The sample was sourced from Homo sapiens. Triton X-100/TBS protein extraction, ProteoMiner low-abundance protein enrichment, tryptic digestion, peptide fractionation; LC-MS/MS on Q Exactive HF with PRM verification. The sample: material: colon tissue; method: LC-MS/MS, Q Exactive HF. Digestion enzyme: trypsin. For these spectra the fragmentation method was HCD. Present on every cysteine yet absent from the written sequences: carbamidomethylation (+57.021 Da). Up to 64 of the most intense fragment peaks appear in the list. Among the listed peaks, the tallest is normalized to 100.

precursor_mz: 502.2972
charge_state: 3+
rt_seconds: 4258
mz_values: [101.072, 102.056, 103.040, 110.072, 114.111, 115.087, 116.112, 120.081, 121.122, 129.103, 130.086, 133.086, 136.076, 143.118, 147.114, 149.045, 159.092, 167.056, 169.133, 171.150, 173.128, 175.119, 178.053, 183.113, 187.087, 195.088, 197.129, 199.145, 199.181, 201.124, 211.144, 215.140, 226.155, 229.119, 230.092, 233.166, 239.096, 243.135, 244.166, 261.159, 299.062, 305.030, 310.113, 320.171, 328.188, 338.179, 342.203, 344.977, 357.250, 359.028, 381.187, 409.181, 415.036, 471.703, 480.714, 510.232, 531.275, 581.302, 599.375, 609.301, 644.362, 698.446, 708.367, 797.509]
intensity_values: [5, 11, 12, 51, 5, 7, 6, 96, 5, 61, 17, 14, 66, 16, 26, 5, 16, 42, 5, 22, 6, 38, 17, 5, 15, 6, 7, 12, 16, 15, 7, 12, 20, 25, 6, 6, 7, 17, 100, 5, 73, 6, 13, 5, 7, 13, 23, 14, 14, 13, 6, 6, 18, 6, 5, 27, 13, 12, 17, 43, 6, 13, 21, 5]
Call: SIHGDVVVVELLPK 99%
Modifications: none
Mass error: +2.4 ppm
Bonds covered: 10 of 13
Source protein: DIS3-like exonuclease 1 (DIS3L, Q8TF46)
Residues: 288-301
Fragment matches:
244.166	y2
129.103	y1-H2O
110.072	Imm-H
609.301	b6
510.232	b5
147.114	y1
342.203	int VEL
708.367	b7
226.155	y2-H2O
599.375	y5
130.086	y1-NH3
201.124	b2
357.250	y3
338.179	b3
698.446	y6
310.113	int HGD
581.302	a6
102.056	Imm-E
328.188	int VVE
409.181	int HGDV
173.128	a2
644.362	y12-NH3++
797.509	y7
320.171	b3-H2O
183.113	b2-H2O